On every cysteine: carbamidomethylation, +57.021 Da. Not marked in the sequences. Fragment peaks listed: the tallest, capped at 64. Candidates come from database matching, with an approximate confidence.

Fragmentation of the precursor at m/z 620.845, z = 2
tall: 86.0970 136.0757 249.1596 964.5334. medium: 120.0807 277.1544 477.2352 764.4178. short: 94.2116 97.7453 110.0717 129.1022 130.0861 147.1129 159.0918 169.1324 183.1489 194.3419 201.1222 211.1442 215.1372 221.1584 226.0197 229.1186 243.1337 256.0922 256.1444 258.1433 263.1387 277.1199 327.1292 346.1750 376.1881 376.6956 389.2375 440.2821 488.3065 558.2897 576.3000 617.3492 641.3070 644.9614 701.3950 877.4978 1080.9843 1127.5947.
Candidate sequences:
#1 IYSLFEVLEK (0.99)
PTMs: none; Formula: C60H93N11O17; Cleavages seen: 8 of 9; Organism: Flavobacterium johnsoniae; Residues whose order the peaks leave open: L8-E9
Ions assigned: immonium L/I at 86.0970, immonium F at 120.0807, y1-H2O at 129.1022, y1-NH3 at 130.0861, immonium Y at 136.0757, y1 at 147.1129, int. SL at 201.1222, int. LE-CO at 215.1372, int. EV at 229.1186, int. LE at 243.1337, a2 at 249.1596, y2-H2O at 258.1433, int. FE at 277.1199, b2 at 277.1544, b3-H2O at 346.1750, int. FEV at 376.1881, y3 at 389.2375, int. SLFE at 477.2352, y4 at 488.3065, y5 at 617.3492, y6 at 764.4178, y7 at 877.4978, y8 at 964.5334, y9 at 1127.5947

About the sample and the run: Organism(s): Flavobacterium johnsoniae. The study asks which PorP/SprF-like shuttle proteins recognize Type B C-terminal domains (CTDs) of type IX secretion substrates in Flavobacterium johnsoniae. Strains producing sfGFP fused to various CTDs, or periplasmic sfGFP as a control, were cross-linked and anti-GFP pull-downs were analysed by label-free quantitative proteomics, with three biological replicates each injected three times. The sample: strain: CJ1827 (streptomycin-resistant derivative of ATCC 17061); material: cell lysate; medium: Casitone Yeast Extract (CYE); extract: anti-GFP co-immunoprecipitation after DSSO cross-linking. Digested with trypsin. Spectra from Q Exactive Plus. Multiply charged fragments may be listed at their singly charged m/z, since the data were charge-deconvoluted.